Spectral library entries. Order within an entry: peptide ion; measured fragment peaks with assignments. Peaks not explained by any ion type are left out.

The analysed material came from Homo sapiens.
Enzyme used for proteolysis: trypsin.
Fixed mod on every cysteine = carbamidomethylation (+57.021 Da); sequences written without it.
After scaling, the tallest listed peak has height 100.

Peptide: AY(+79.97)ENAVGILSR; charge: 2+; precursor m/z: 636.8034
315.073 30 b_2
444.120 43 b_3
488.315 23 y_4
545.347 100 y_5
558.150 7 b_4
601.200 7 a_5
629.194 26 b_5
715.441 17 y_7
728.264 33 b_6
812.466 35 y_8-NH3
958.536 18 y_9
1081.451 24 b_10-NH3
Confidence: 0.99

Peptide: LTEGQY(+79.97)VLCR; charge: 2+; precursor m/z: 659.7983
326.168 27 b_3-H2O
448.231 25 y_3
543.731 33 y_8-H2O 2+
552.725 100 y_8 2+
594.253 26 y_9-H2O 2+
603.252 26 y_9 2+
603.757 30 y_9 2+ isotope
650.786 34 parent-H2O 2+
790.324 49 y_5
975.417 66 y_7
1104.460 39 y_8
Confidence: 0.99

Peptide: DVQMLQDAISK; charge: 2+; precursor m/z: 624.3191
234.143 5 y_2
300.154 6 int(DAI)
343.159 35 b_3
428.212 8 int(LQDA)
474.202 7 b_4
508.260 12 y_9-H2O 2+
517.263 6 y_9 2+
533.289 37 y_5
566.805 8 y_10 2+
570.254 8 b_5-NH3
615.311 6 parent-H2O 2+
615.811 7 parent-NH3 2+
661.354 49 y_6
774.433 100 y_7
901.421 7 b_8
905.478 63 y_8
1014.499 6 b_9
1015.531 6 y_9-H2O
1016.521 6 y_9-NH3
1033.533 36 y_9
Confidence: 0.99